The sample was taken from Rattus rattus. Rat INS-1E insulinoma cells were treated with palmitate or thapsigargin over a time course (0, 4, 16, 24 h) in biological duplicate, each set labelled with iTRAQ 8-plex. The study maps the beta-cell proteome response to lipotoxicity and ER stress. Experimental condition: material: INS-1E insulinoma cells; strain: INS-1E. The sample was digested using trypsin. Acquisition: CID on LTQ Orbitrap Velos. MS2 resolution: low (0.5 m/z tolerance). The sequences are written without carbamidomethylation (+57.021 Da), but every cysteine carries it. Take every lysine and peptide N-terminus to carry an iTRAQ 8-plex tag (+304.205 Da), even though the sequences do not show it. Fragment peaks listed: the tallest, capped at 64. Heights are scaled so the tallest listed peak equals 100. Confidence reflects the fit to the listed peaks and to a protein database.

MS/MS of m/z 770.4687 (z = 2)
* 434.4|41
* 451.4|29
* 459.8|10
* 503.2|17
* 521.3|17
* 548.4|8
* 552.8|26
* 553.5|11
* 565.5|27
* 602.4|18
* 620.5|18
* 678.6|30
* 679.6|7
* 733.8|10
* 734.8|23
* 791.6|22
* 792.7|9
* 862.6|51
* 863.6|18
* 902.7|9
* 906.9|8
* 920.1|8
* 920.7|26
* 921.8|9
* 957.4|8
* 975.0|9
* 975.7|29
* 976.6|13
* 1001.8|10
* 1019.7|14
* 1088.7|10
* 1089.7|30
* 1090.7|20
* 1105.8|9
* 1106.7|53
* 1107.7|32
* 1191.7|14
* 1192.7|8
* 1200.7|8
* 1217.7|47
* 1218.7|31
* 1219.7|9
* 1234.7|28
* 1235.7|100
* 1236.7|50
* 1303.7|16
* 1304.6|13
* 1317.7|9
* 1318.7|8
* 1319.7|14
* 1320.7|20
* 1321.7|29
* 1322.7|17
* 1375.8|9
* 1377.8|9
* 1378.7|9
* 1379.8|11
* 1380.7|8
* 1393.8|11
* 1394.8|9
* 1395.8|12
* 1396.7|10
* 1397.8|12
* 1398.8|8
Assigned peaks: 451.4 = y_1, 565.5 = y_2, 678.6 = y_3, 791.6 = y_4, 920.7 = y_5, 1019.7 = y_6, 1106.7 = y_7, 434.4 = b_1, 521.3 = b_2, 620.5 = b_3, 862.6 = b_5, 975.7 = b_6, 1089.7 = b_7, 548.4 = y_2-NH3, 902.7 = y_5-H2O, 602.4 = b_3-H2O, 679.6 = y_3 13C, 792.7 = y_4 13C, 863.6 = b_5 13C, 921.8 = y_5 13C, 976.6 = b_6 13C, 1090.7 = b_7 13C, 1107.7 = y_7 13C
Best candidate: ESVEIINK
Est. probability: 0.90
Modifications: only the fixed ones
Formula: C54[13C]14H118N16[15N]2O21
Error: +6.4 ppm
Explained intensity: 44%
Bond coverage: 7 of 7
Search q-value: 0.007
Protein match: Ornithine aminotransferase, mitochondrial (Oat, P04182)
Location: 427-434
Measured neutral mass: 1538.923 Da